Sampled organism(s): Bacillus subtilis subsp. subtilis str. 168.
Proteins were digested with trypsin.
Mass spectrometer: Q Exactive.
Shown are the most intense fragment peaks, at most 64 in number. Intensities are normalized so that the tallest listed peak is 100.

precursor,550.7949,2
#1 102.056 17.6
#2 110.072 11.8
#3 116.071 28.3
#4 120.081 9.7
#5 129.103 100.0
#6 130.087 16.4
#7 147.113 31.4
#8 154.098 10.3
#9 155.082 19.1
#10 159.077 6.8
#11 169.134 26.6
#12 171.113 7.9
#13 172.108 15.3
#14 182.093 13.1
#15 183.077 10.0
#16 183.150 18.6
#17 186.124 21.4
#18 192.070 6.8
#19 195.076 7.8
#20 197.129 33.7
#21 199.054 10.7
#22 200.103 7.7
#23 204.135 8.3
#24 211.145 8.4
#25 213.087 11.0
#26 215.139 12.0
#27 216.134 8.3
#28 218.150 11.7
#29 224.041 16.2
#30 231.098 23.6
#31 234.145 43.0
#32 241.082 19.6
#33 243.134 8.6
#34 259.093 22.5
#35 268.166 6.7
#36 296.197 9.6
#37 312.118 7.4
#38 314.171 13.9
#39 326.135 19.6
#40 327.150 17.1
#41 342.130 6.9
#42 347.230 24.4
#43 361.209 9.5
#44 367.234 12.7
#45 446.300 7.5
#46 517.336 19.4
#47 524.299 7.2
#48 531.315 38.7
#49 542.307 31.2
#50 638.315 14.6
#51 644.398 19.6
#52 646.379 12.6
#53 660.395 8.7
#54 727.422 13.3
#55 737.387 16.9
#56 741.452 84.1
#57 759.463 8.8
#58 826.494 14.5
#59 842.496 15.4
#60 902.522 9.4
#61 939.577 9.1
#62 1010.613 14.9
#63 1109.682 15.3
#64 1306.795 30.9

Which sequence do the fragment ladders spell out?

The precursor ion at m/z 550.7949 carries charge 2+, so its neutral mass is 1099.575 Da.

y series, read from the C-terminus, starting from water plus a proton (19.018):
y1 147.113: +128.095 = K
y2 218.150: +71.037 = A
y3 361.209: +143.059 = E(+14.02)
y5 531.315: +170.106 = possibly A + V, or G + L/I
y6 644.398: +113.083 = L/I
y7 741.452: +97.054 = P
y8 842.496: +101.044 = T
Subtract the last y ion from the whole peptide (MH+): 258.09 = possibly E + E

Together the steps give <258.09>TPL<170.106>E[+14.0157]AK, with each open stretch written as its mass. Each L may be isoleucine.

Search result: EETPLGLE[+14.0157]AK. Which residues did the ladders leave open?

- EE: calculated 258.085, observed 258.09
- GL: calculated 170.106, observed 170.106
Total: 1099.576 Da calculated, 1099.575 Da from the precursor.

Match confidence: 90%
Ions assigned: a(1) at 102.056, y(1)-H2O at 129.103, y(1)-NH3 at 130.087, y(1) at 147.113, y(2) at 218.150, a(2) at 231.098, b(2)-H2O at 241.082, b(2) at 259.093, int PLG at 268.166, int GLE[+14.0157] at 314.171, b(3)-H2O at 342.130, y(3) at 361.209, y(5) at 531.315, y(6) at 644.398, y(7) at 741.452, y(8) at 842.496